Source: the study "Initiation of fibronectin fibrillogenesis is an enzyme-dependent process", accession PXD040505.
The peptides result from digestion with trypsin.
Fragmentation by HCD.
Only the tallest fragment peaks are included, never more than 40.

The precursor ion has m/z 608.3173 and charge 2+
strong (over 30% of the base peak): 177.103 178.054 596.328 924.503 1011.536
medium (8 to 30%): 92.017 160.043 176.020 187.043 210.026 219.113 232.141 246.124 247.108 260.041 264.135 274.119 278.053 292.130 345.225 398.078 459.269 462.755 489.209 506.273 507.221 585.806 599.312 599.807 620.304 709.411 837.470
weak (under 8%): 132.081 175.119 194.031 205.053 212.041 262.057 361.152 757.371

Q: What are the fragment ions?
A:
- y1 +R, 175.12
- y2 +G, 232.14
- y3 +L, 345.23
- y4 +N, 459.27
- y5 +H, 596.33
- y6 +I, 709.41
- y7 +Q, 837.47
- y8 +S, 924.50
- y8++, 462.76
- y9 +S, 1011.54
- y9++, 506.27
- b2 +(cam)-FS, 292.13
- b4 +SQ, 507.22
- b5 +I, 620.30
- b6 +H, 757.37
- b2-H2O, 274.12
- b3-H2O, 361.15
- b4-H2O, 489.21
- a1, 177.10
- a2, 264.14
- precursor-H2O++, 599.31
- precursor-NH3++, 599.81

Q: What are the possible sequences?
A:
* (cam)-FSSQIHNLGR - fairly high

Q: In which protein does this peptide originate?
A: Lysyl oxidase homolog 3 (LOXL3, P58215), residues 580 to 589.

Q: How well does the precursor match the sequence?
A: m/z calculated: 608.3151. Resulting error: +3.6 ppm.